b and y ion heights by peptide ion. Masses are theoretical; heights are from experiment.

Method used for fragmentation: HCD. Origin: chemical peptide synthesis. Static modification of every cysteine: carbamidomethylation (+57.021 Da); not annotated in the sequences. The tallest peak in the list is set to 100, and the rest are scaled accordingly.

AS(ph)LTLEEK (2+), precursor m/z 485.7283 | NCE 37
147.113 <42>(y(1)) 239.043 <6>(b(2)) 276.155 <69>(y(2)) 310.169 <4>(y(5)²⁺) 405.198 <46>(y(3))
518.282 <60>(y(4)) 619.330 <100>(y(5)) 732.414 <7>(y(6))

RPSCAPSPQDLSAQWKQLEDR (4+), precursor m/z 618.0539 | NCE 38
175.119 <38>(y(1)) 251.116 <3>(b(4)²⁺) 254.161 <11>(b(2)) 286.634 <8>(b(5)²⁺) 290.146 <27>(y(2))
335.160 <5>(b(6)²⁺) 341.193 <4>(b(3)) 378.677 <4>(b(7)²⁺) 394.717 <2>(y(6)²⁺) 419.188 <11>(y(3))
487.756 <3>(y(7)²⁺) 501.224 <33>(b(4)) 532.273 <25>(y(4)) 551.786 <3>(y(8)²⁺) 571.957 <5>(y(14)³⁺)
572.261 <100>(b(5)) 587.304 <7>(y(9)²⁺) 630.820 <14>(y(10)²⁺) 660.331 <42>(y(5)) 669.314 <3>(b(6))
687.362 <13>(y(11)²⁺) 710.341 <7>(y(18)³⁺) 744.876 <15>(y(12)²⁺) 756.346 <57>(b(7)) 788.426 <43>(y(6))
808.905 <6>(y(13)²⁺) 857.431 <11>(y(14)²⁺) 974.505 <30>(y(7)) 1096.484 <3>(b(10)) 1102.564 <14>(y(8))
1173.601 <12>(y(9)) 1260.633 <21>(y(10)) 1373.717 <5>(y(11)) 1488.744 <6>(y(12)) 1616.803 <1>(y(13))

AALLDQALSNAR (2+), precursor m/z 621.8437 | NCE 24
143.081 <8>(b(2)) 175.119 <4>(y(1)) 246.156 <6>(y(2)) 256.166 <82>(b(3)) 360.199 <12>(y(3))
369.250 <19>(b(4)) 380.209 <3>(y(7)²⁺) 437.723 <2>(y(8)²⁺) 447.231 <51>(y(4)) 484.277 <12>(b(5))
494.265 <14>(y(9)²⁺) 550.807 <32>(y(10)²⁺) 560.315 <44>(y(5)) 586.325 <3>(y(11)²⁺) 612.335 <8>(b(6))
631.352 <46>(y(6)) 683.372 <16>(b(7)) 759.411 <38>(y(7)) 796.456 <8>(b(8)) 874.438 <100>(y(8))
883.488 <2>(b(9)) 987.522 <41>(y(9)) 1068.568 <1>(b(11)) 1100.606 <6>(y(10))

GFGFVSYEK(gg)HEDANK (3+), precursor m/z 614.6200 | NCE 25
147.113 <2>(y(1)) 205.097 <19>(b(2)) 261.156 <3>(y(2)) 262.119 <12>(b(3)) 332.193 <3>(y(3))
409.187 <5>(b(4)) 447.220 <2>(y(4)) 478.233 <3>(y(7)²⁺) 508.255 <3>(b(5)) 542.755 <2>(y(8)²⁺)
576.262 <2>(y(5)) 624.286 <11>(y(9)²⁺) 667.802 <60>(y(10)²⁺) 713.321 <4>(y(6)) 717.336 <57>(y(11)²⁺)
790.871 <17>(y(12)²⁺) 819.381 <100>(y(13)²⁺) 955.459 <2>(y(7)) 1084.502 <2>(y(8)) 1247.565 <1>(y(9))
1334.597 <2>(y(10))

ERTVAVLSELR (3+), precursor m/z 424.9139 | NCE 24
175.119 <4>(y(1)) 243.637 <2>(b(4)²⁺) 252.642 <4>(y(4)²⁺) 279.156 <4>(b(5)²⁺) 288.203 <19>(y(2))
309.184 <11>(y(5)²⁺) 328.690 <3>(b(6)²⁺) 387.199 <2>(b(3)) 417.246 <15>(y(3)) 428.748 <1>(b(8)²⁺)
486.267 <13>(b(4)) 504.278 <100>(y(4)) 557.304 <75>(b(5)) 617.362 <60>(y(5)) 656.373 <87>(b(6))
716.430 <7>(y(6)) 769.457 <7>(b(7))

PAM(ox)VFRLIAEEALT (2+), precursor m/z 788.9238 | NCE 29
120.066 <3>(y(1)) 169.097 <6>(b(2)) 233.150 <13>(y(2)) 304.187 <1>(y(3)) 316.133 <11>(b(3))
415.201 <5>(b(4)) 416.231 <5>(b(7)²⁺) 433.229 <1>(y(4)) 472.773 <8>(b(8)²⁺) 508.293 <12>(y(9)²⁺)
562.269 <2>(b(5)) 572.813 <32>(b(10)²⁺) 637.334 <100>(b(11)²⁺) 672.853 <67>(b(12)²⁺) 718.370 <3>(b(6))
729.395 <3>(b(13)²⁺) 831.455 <5>(b(7)) 859.477 <1>(y(8)) 944.539 <17>(b(8)) 1015.576 <10>(y(9))
1144.618 <8>(b(10)) 1162.647 <2>(y(10)) 1261.715 <2>(y(11)) 1273.661 <8>(b(11)) 1344.698 <19>(b(12))

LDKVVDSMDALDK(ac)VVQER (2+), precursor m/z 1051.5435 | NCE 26
175.119 <17>(y(1)) 304.162 <13>(y(2)) 357.213 <36>(b(3)) 432.220 <39>(y(3)) 456.282 <100>(b(4))
531.289 <33>(y(4)) 555.350 <50>(b(5)) 630.357 <22>(y(5)) 670.377 <61>(b(6)) 757.409 <13>(b(7))
800.462 <48>(y(6)) 888.450 <16>(b(8)) 915.489 <44>(y(7)) 937.488 <60>(y(16)²⁺) 995.002 <13>(y(17)²⁺)
1003.477 <26>(b(9)) 1028.573 <29>(y(8)) 1074.514 <15>(b(10)) 1099.611 <56>(y(9)) 1187.598 <20>(b(11))
1214.638 <63>(y(10)) 1302.625 <21>(b(12)) 1345.678 <37>(y(11)) 1432.710 <95>(y(12)) 1472.730 <7>(b(13))
1547.737 <93>(y(13)) 1571.799 <12>(b(14)) 1646.805 <82>(y(14)) 1670.867 <6>(b(15)) 1745.874 <20>(y(15))

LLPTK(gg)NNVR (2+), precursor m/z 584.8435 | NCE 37
175.119 <13>(y(1)) 227.175 <6>(b(2)) 274.187 <4>(y(2)) 372.709 <2>(y(5)²⁺) 388.230 <4>(y(3))
423.233 <13>(y(6)²⁺) 471.759 <60>(y(7)²⁺) 502.273 <21>(y(4)) 744.411 <34>(y(5)) 845.459 <54>(y(6))
942.512 <100>(y(7))

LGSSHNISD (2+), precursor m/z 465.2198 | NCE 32
134.045 <72>(y(1)) 171.113 <25>(b(2)) 221.077 <67>(y(2)) 298.643 <14>(b(6)²⁺) 482.236 <12>(b(5))
585.263 <10>(y(5)) 596.279 <100>(b(6)) 672.295 <7>(y(6)) 709.363 <28>(b(7)) 759.327 <12>(y(7))
816.348 <56>(y(8))

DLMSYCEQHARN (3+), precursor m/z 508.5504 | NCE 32
133.061 <89>(y(1)) 229.118 <85>(b(2)) 289.162 <19>(y(2)) 360.159 <4>(b(3)) 360.199 <26>(y(3))
457.698 <45>(y(7)²⁺) 497.258 <38>(y(4)) 539.230 <48>(y(8)²⁺) 582.746 <100>(y(9)²⁺) 625.316 <29>(y(5))
648.266 <56>(y(10)²⁺) 754.359 <33>(y(6)) 914.390 <40>(y(7)) 1077.453 <8>(y(8)) 1164.485 <6>(y(9))

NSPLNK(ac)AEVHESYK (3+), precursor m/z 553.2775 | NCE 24
147.113 <1>(y(1)) 202.082 <19>(b(2)) 381.693 <2>(y(6)²⁺) 397.208 <1>(y(3)) 481.733 <1>(y(8)²⁺)
526.251 <2>(y(4)) 566.791 <3>(b(10)²⁺) 623.807 <10>(y(10)²⁺) 663.310 <2>(y(5)) 680.349 <9>(y(11)²⁺)
728.875 <100>(y(12)²⁺) 762.378 <3>(y(6)) 772.391 <3>(y(13)²⁺) 891.421 <2>(y(7)) 962.458 <2>(y(8))

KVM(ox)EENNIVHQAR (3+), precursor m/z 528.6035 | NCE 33
175.119 <9>(y(1)) 228.171 <3>(b(2)) 246.156 <7>(y(2)) 256.140 <26>(y(4)²⁺) 305.675 <13>(y(5)²⁺)
362.217 <3>(y(6)²⁺) 374.171 <2>(b(6)²⁺) 374.215 <26>(y(3)) 375.206 <7>(b(3)) 419.238 <3>(y(7)²⁺)
431.192 <13>(b(7)²⁺) 476.260 <3>(y(8)²⁺) 487.734 <1>(b(8)²⁺) 504.249 <3>(b(4)) 511.274 <100>(y(4))
540.781 <3>(y(9)²⁺) 605.302 <7>(y(10)²⁺) 605.798 <4>(b(10)²⁺) 610.342 <91>(y(5)) 633.291 <7>(b(5))
669.827 <3>(b(11)²⁺) 678.820 <10>(y(11)²⁺) 723.426 <9>(y(6)) 728.354 <5>(y(12)²⁺) 747.334 <14>(b(6))
837.469 <4>(y(7)) 861.377 <46>(b(7)) 951.512 <4>(y(8)) 974.461 <11>(b(8)) 1073.530 <4>(b(9))
1080.554 <3>(y(9)) 1209.597 <3>(y(10))